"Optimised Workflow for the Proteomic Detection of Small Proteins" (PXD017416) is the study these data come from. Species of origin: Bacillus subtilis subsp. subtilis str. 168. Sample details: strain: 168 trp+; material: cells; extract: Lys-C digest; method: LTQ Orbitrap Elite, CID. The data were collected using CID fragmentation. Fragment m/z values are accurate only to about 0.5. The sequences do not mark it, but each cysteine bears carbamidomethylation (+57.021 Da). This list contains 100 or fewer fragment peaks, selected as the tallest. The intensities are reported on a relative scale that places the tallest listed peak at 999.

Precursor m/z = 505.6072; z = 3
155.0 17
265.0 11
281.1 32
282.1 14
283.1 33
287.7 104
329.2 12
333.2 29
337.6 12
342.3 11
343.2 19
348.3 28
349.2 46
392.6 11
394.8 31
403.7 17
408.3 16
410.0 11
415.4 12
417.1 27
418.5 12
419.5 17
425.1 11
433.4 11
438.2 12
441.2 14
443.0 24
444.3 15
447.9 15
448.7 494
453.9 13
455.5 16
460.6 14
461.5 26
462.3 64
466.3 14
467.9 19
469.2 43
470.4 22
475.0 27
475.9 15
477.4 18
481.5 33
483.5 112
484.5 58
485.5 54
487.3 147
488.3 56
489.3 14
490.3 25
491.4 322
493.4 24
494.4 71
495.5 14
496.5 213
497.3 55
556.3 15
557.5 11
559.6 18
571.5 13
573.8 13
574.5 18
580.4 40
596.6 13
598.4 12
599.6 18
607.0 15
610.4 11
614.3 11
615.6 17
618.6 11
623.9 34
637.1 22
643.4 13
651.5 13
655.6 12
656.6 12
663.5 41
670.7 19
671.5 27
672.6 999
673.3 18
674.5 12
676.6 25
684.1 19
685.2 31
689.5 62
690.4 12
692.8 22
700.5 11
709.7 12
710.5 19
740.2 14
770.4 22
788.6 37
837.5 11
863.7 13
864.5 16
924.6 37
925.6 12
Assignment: K[Carbamyl]PEDTIVDIKGEK (prob. 0.50) / [Carbamyl]-KPEDTIVDIKGEK (prob. 0.35)
The site of the modification is ambiguous.
Species: Bacillus subtilis
Fragment assignments (top candidate): 333.2 is y3, 461.5 is y4, 287.7 is y5++, 689.5 is y6, 788.6 is y7, 394.8 is y7++, 623.9 is y11++, 672.6 is y12++, 448.7 is y12+++, 690.4 is y6 iso1